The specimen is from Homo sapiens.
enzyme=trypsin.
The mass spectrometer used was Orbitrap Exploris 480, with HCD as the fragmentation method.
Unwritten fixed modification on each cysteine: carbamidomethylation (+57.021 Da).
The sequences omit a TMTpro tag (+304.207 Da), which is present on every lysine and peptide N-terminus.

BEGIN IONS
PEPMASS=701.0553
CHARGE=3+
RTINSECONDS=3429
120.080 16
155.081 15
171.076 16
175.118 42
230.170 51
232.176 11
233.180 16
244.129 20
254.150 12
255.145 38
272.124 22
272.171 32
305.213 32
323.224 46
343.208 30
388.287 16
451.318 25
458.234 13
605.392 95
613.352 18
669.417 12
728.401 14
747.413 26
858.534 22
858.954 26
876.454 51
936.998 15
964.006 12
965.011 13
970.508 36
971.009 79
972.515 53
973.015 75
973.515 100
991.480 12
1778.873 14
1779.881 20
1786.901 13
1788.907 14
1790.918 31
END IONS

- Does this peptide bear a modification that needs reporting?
  No.

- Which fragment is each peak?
  175.118	y1 +R
272.171	y2 +P
747.413	y6
876.454	y7 +E
991.480	y8 +D
613.352	b6^2+
728.401	b8^2+ +ET
858.954	b10^2+ +FN
255.145	y2-NH3
120.080	imm F
305.213	intact tag

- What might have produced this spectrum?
  GTSQKDETFNLPR
Reliability: 0.99
Other candidates: none close

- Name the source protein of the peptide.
  Guanylate-binding protein 1 (GBP1, P32455), residues 211 to 223.

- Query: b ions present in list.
  b6, b8 and b10.

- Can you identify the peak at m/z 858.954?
  m/z 858.954 is due to b10^2+, that is, the first 10 residues (GTSQKDETFN), charge 2+.